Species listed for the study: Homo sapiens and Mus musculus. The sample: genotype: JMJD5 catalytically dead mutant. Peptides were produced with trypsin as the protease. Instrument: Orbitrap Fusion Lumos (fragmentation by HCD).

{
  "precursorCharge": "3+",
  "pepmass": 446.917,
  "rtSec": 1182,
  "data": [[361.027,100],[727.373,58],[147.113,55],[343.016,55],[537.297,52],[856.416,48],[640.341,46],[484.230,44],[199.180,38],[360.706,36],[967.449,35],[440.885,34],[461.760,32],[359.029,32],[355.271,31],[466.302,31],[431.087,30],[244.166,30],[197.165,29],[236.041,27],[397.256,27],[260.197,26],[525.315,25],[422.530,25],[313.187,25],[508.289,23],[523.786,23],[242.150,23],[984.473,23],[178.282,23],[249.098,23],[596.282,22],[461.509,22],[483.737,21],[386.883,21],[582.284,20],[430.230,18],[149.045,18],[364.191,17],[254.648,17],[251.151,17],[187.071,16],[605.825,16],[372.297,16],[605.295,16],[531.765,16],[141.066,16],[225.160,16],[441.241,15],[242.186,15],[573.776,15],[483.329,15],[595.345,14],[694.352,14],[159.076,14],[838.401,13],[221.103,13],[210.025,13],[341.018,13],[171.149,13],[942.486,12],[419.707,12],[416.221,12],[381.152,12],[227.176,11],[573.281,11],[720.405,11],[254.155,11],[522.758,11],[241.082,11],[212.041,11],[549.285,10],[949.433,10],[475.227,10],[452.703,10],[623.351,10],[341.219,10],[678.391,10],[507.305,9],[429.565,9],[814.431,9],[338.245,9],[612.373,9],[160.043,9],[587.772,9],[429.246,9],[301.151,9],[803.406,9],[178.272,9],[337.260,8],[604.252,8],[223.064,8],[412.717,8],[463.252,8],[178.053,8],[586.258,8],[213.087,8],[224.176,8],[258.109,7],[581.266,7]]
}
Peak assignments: y1 (147.113), y2 (260.197), y3 (397.256), y4 (525.315), y5 (640.341), y6 (727.373), y6 2+ (364.191), y7 (856.416), y8 (984.473), y9 2+ (549.285), y10 2+ (605.825), b2 (242.186), b3 (355.271), b4 (483.329), b5 (612.373), b7 (814.431), b8 (942.486), y4-H2O (507.305), y4-NH3 (508.289), y4-NH3 2+ (254.648), y7-H2O (838.401), y7-H2O 2+ (419.707), y8-NH3 (967.449), y8-H2O 2+ (483.737), y8-NH3 2+ (484.230), b2-H2O (224.176), b2-NH3 (225.160), b3-H2O (337.260), b3-NH3 (338.245), b4-NH3 (466.302), b5-NH3 (595.345), b9-NH3 2+ (531.765), prec-NH3 3+ (441.241), internal DQH (381.152)
Best candidate: KLIQESDQHLK
Probability: 99%
Modifications: none | Cleavages seen: 10 of 10 | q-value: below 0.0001 | Neutral mass: 1337.729 Da | Residues whose order the peaks leave open: none